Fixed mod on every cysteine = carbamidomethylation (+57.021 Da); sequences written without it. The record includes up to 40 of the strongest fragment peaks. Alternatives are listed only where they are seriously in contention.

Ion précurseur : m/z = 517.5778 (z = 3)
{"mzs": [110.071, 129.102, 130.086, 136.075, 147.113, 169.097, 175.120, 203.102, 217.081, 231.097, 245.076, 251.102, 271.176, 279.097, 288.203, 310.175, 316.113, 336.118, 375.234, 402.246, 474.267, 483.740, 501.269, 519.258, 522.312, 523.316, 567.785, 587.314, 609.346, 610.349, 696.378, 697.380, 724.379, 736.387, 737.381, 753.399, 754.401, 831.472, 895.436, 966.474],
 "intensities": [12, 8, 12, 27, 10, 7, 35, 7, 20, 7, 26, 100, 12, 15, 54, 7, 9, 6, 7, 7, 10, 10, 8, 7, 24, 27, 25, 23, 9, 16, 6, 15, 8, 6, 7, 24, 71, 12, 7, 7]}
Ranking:
- DEATPAAGNHPDSLR (very strong)
Modifications: none
Calculated monoisotopic mass: 1549.7121 Da
Precursor mass error: -0.3 ppm
Intensity explained: 37%
Protein: Torsin-1A-interacting protein 1 (Tor1aip1, Q921T2)
Protein's organism: Mus musculus
Residues the ladder does not order: D1-E2, G8-N9, P11-D12
Annotated peaks: immonium H (110.071), y(1) (175.120), a(2) (217.081), b(2) (245.076), y(2)-NH3 (271.176), y(2) (288.203), b(3) (316.113), y(3) (375.234), y(9) 2+ (483.740), y(10) 2+ (519.258), y(11) 2+ (567.785), y(5) (587.314), y(6) (724.379), y(8) (895.436), y(9) (966.474)
Probably mixed in: DYGSSPLHR, 2+, precursor 516.25. Ions: b(2) (279.097), b(3) (336.118), y(4) (522.312), y(5) (609.346), y(6) (696.378), y(7) (753.399)

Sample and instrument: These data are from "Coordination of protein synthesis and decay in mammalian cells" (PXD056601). The sample material stems from Mus musculus. FASP digestion (TCEP reduction, iodoacetamide alkylation, trypsin/LysC), C18 StageTip desalting; nanoLC on 50 cm C18 column, 150 min gradient, Orbitrap Exploris 480, data-dependent HCD acquisition, label-free quantification. The digest was prepared with trypsin. Fragmentation was carried out by HCD, with Orbitrap Exploris 480 as the instrument.